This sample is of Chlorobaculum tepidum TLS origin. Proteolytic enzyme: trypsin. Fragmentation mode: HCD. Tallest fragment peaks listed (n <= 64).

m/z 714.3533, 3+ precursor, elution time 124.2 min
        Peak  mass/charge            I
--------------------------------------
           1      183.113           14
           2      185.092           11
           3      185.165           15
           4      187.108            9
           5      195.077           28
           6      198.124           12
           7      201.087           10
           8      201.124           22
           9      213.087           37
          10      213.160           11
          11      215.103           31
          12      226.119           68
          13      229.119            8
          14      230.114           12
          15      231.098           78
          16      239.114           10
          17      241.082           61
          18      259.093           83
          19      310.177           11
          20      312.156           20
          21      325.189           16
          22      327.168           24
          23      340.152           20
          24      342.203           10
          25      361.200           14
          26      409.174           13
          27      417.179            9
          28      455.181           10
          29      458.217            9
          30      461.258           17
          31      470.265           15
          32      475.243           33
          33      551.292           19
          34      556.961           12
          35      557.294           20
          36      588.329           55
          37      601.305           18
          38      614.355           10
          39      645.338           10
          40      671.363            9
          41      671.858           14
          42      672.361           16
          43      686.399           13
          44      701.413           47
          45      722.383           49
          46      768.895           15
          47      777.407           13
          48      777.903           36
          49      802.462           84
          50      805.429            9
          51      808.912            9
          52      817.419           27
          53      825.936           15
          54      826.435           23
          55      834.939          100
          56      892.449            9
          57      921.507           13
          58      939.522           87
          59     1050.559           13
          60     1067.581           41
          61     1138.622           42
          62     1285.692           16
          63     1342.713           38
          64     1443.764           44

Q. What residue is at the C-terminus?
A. R (arginine).

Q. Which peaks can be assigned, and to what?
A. 361.20 is y2 | 475.24 is y3 | 588.33 is y4 | 701.41 is y5 | 802.46 is y6 | 939.52 is y7 | 470.27 is y7++ | 1067.58 is y8 | 1138.62 is y9 | 1285.69 is y10 | 1342.71 is y11 | 671.86 is y11++ | 1443.76 is y12 | 722.38 is y12++ | 834.94 is y14++ | 892.45 is y15++ | 259.09 is b2 | 458.22 is y3-NH3 | 921.51 is y7-H2O | 461.26 is y7-H2O++ | 1050.56 is y8-NH3 | 777.41 is y13-H2O++ | 777.90 is y13-NH3++ | 825.94 is y14-H2O++ | 241.08 is b2-H2O | 340.15 is b3-H2O | 455.18 is b4-H2O | 231.10 is a2 | 185.09 is int(DP-CO) | 187.11 is int(VD-CO) | 198.12 is int(PQ-CO) | 201.12 is int(EV-CO) | 213.09 is int(DP) | 215.10 is int(VD) | 226.12 is int(PQ) | 229.12 is int(EV) | 230.11 is int(QT) | 239.11 is int(HT) | 312.16 is int(VDP) | 327.17 is int(PQT) | 672.36 is y11++ M+1 | 826.44 is y14-H2O++ M+1

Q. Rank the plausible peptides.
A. EEVDPQTGFAQHTIINWR [secure]

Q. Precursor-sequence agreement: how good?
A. Taking 714.3519 as the calculated m/z, the error equals +2.0 ppm.

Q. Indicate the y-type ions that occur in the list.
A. y2, y3, y4, y5, y6, y7, y8, y9, y10, y11, y12, y14 and y15.